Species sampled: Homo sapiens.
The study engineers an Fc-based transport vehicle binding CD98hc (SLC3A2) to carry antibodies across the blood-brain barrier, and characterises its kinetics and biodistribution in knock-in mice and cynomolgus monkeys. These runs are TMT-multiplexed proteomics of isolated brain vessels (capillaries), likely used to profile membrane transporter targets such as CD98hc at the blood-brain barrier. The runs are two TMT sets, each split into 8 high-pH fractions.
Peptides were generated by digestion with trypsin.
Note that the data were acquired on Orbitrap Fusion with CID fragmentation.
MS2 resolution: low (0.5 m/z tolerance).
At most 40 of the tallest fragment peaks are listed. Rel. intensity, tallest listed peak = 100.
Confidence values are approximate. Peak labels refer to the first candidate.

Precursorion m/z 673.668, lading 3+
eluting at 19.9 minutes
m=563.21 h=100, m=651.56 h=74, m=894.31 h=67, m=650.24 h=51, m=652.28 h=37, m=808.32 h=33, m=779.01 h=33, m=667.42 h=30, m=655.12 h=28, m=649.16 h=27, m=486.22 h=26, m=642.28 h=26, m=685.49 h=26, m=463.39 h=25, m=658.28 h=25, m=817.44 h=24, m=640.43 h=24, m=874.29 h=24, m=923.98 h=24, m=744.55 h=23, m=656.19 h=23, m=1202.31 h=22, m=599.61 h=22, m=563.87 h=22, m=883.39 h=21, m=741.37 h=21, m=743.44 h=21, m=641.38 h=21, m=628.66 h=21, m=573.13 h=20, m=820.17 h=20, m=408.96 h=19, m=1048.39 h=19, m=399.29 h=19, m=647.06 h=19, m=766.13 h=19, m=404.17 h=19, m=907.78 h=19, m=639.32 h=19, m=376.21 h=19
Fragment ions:
y1: 376.21
b4: 404.17
y2: 463.39
y8++: 486.22
y10++: 563.21
b12++: 573.13
y4: 649.16
b14++ or y18+++: 650.24
b16++: 743.44
b7: 766.13
b17++: 779.01
y15++: 808.32
y6: 817.44
y7: 874.29
b9: 894.31
y17++: 923.98
b11: 1048.39
b13: 1202.31
First choice: ATC(+57.02)APQHGAPGPGPADASK(+229.16) (99%)
Modified residues: carbamidomethylation on C3 and a TMT 6/10/11-plex tag on K19
Elemental formula: C82[13C]4H136N25[15N]O28S
Matched intensity: 51%
Bonds covered: 11 of 18
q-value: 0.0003
Protein: Filamin-A (FLNA, P21333)
Position in protein: 2541-2559
Protein's organism: Homo sapiens
Stretches of unproven order: A1-T2, C3-A4, P5-H7, G8-A9, P10-G11, P14-A15